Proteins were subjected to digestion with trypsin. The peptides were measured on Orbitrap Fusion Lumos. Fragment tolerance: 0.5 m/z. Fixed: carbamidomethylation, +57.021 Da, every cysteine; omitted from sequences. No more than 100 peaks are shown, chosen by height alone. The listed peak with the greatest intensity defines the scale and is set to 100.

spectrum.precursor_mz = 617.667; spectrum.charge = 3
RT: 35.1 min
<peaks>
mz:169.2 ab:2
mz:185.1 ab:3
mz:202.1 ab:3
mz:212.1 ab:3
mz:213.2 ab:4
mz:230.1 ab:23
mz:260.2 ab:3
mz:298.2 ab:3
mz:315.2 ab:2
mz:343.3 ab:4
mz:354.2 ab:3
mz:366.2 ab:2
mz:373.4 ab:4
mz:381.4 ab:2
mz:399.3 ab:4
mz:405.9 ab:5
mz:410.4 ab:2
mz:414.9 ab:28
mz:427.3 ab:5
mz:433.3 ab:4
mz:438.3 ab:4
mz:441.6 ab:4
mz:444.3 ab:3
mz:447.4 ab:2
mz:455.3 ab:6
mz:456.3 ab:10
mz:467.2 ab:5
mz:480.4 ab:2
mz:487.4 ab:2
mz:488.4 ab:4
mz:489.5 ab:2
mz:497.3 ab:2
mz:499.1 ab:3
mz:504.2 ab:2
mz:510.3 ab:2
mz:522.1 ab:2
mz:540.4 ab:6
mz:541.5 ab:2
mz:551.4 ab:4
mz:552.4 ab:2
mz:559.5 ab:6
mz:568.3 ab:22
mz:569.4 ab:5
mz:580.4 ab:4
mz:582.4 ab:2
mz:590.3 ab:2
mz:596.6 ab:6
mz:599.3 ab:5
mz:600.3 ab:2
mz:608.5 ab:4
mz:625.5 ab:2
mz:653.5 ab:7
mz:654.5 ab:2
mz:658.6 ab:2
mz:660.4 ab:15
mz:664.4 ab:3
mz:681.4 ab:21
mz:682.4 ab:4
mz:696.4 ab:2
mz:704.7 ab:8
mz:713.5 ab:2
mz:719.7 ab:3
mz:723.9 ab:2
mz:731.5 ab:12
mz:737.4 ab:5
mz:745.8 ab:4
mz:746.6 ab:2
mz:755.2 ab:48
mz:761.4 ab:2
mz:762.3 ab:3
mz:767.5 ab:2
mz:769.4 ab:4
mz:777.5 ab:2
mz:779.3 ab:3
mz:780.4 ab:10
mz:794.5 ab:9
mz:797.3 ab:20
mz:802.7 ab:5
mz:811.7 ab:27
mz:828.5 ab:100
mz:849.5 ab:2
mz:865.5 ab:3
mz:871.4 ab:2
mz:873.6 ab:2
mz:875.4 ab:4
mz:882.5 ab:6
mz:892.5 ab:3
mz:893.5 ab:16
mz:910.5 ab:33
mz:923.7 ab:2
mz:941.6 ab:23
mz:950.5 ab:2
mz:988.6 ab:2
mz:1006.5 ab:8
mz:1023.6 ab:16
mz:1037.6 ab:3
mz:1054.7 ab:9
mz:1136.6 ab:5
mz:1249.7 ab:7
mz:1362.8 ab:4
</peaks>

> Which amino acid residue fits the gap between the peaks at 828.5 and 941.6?
Measured gap 113.1 versus residue mass 113.1: a match to leucine or isoleucine (L/I).

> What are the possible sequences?
DNITTDHIIPATADILK
ID confidence: very strong, 99%

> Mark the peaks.
202.1 is a2, 212.1 is b2-18, 230.1 is b2, 260.2 is y2, 315.2 is a3, 343.3 is b3, 373.4 is y3, 414.9 is y8^2, 444.3 is b4, 488.4 is y4, 559.5 is y5, 660.4 is y6, 704.7 is y13^2, 713.5 is y7-18, 731.5 is y7, 755.2 is y14^2, 779.3 is b7-18, 780.4 is b7-17, 797.3 is b7, 811.7 is y15^2, 828.5 is y8, 892.5 is b8-18, 893.5 is b8-17, 910.5 is b8, 941.6 is y9, 1006.5 is b9-17, 1023.6 is b9, 1054.7 is y10

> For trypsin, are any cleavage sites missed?
Missed cleavages: none.

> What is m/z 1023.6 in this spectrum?
The signal at m/z 1023.6 corresponds to b9, namely the first 9 residues (DNITTDHII), charge 1+.